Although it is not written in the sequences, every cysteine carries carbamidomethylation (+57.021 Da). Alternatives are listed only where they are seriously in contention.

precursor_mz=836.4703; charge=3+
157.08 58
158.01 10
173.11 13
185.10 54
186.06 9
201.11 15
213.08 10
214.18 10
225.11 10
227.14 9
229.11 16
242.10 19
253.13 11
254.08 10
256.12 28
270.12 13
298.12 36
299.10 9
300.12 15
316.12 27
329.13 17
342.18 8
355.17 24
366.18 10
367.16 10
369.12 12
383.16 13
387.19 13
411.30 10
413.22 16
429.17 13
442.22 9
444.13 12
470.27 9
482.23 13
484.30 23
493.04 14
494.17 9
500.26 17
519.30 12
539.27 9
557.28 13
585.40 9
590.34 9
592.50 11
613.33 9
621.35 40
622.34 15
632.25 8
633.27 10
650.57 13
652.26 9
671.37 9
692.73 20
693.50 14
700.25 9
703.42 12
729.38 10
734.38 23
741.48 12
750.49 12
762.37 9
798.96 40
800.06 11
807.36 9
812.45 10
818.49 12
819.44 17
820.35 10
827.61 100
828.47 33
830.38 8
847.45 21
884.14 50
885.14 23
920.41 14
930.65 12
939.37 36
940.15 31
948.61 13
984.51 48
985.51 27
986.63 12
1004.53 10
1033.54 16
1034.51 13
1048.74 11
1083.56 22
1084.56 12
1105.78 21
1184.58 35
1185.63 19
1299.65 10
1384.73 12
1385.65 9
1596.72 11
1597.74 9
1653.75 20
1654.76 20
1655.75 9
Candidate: ALLDSLQLGPDSLTVHLIHEVTK[Label:13C(6)15N(2)] (99%)
Formula: C106[13C]6H187N27[15N]2O35
Bonds covered: 19 of 22
From protein: Neutral alpha-glucosidase AB (GANAB, Q14697)
Residues: 62-84
Taxon: Homo sapiens
Identified fragments: 256.12 (y2+) | 355.17 (y3+) | 484.30 (y4+) | 621.35 (y5+) | 734.38 (y6+) | 847.45 (y7+) | 984.51 (y8+) | 1083.56 (y9+) | 1184.58 (y10+) | 1384.73 (y12+) | 750.49 (y13++) | 798.96 (y14++) | 827.61 (y15++) | 884.14 (y16++) | 1004.53 (y18++) | 1105.78 (y20++) | 185.10 (b2+) | 298.12 (b3+) | 413.22 (b4+) | 500.26 (b5+) | 613.33 (b6+) | 762.37 (b15++) | 482.23 (b5-H2O+) | 157.08 (a2+) | 270.12 (a3+) | 741.48 (b7+ or y13-H2O++) | 622.34 (y5+ 13C) | 985.51 (y8+ 13C) | 1084.56 (y9+ 13C) | 1185.63 (y10+ 13C) | 1385.65 (y12+ 13C)

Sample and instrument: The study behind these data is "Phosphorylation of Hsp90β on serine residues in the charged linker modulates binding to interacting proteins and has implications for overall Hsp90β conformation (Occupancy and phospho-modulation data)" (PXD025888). The sample was sourced from Homo sapiens. Instrument | Orbitrap Fusion. Low-resolution MS/MS; allow 0.5 m/z on fragment masses.